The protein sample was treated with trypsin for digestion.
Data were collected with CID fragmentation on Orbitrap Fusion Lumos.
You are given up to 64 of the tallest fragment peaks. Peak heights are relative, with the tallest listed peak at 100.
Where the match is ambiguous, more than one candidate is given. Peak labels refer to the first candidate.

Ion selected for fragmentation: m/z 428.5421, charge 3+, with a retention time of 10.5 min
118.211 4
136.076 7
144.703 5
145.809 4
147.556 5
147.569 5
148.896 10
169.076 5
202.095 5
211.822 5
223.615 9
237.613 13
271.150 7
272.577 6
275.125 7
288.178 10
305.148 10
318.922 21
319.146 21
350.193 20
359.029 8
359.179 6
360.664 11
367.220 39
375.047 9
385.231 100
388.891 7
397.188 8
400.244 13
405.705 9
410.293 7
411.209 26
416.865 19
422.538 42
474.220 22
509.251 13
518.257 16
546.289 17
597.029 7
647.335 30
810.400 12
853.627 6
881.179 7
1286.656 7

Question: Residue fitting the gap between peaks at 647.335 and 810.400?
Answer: The observed gap, 163.065, agrees with the residue mass of tyrosine (Y), 163.063.

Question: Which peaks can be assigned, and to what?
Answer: 546.29: y5, 647.34: y6, 810.40: y7, 405.71: y7++, 275.13: b2, 202.10: b3++, 474.22: b4, 237.61: b4++, 319.15: b5++, 397.19: y7-NH3++, 360.66: b6-H2O++, 422.54: prec-H2O+++, 136.08: imm. Y

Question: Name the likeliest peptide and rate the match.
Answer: HHQAYTDGLNK
Certainty: almost certain, 98%

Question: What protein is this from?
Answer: Superoxide dismutase (sodA, A0A060HP82, Nitrososphaera viennensis), residues 40 to 50.

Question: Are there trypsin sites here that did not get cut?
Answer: None.

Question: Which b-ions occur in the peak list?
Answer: b2, b3, b4 and b5.

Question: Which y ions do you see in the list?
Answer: y5, y6 and y7.